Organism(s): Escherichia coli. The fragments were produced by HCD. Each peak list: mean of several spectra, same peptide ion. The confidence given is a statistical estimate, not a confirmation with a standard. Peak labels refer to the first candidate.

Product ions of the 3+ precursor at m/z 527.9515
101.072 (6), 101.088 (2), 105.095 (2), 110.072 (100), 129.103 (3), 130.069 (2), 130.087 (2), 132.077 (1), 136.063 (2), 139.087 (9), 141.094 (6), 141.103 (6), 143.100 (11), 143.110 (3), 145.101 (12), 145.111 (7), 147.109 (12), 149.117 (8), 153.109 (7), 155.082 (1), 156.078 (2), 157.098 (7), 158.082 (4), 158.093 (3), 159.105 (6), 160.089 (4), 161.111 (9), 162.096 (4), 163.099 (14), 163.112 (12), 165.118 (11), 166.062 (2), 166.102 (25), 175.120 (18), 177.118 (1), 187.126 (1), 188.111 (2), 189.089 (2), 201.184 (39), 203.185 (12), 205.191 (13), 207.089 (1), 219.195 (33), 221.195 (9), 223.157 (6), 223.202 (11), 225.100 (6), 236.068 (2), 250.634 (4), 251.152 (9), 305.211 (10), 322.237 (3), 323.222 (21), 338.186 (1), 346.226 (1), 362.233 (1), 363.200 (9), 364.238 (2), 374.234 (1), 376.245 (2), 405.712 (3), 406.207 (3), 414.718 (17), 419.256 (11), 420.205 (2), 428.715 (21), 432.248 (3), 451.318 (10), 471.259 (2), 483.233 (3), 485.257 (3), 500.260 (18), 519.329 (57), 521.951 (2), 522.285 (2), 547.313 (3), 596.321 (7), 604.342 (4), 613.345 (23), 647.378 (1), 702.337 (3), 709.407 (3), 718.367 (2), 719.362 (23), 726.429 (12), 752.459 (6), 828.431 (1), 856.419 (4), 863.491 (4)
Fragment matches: 175.12 = y1 +R | 363.20 = y3 +ST | 500.26 = y4 +H | 250.63 = y4++ | 613.35 = y5 +L | 726.43 = y6 +L | 863.49 = y7 +H | 432.25 = y7++ | 419.26 = b1 +[iTRAQ8plex]-N | 547.31 = b2 +Q | 604.34 = b3 +G | 719.36 = b4 +D | 856.42 = b5 +H | 428.72 = b5++ | 485.26 = b6++ +L | 158.09 = y1-NH3 | 483.23 = y4-NH3 | 596.32 = y5-NH3 | 709.41 = y6-NH3 | 702.34 = b4-NH3 | 420.21 = b5-NH3++ | 519.33 = a2 | 828.43 = a5 | 521.95 = p-H2O+++ | 522.29 = p-NH3+++ | 189.09 = internal ST | 207.09 = internal HS-H2O | 223.16 = internal HL-CO | 225.10 = internal HS | 251.15 = internal HL | 338.19 = internal LHS | 364.24 = internal HLL | 101.07 = Q immonium | 110.07 = H immonium | 305.21 = cleaved tag
Assignment: [iTRAQ8plex]-NQGDHLLHSTR (99%)
Modified residues: an iTRAQ 8-plex tag on the N-terminus
Chemical formula: C59[13C]7H108N23[15N]O21
Matched intensity: 50%
Protein match: Chaperone protein DnaK (dnaK, P0A6Y8)
Location: 537-547
Organism: Escherichia coli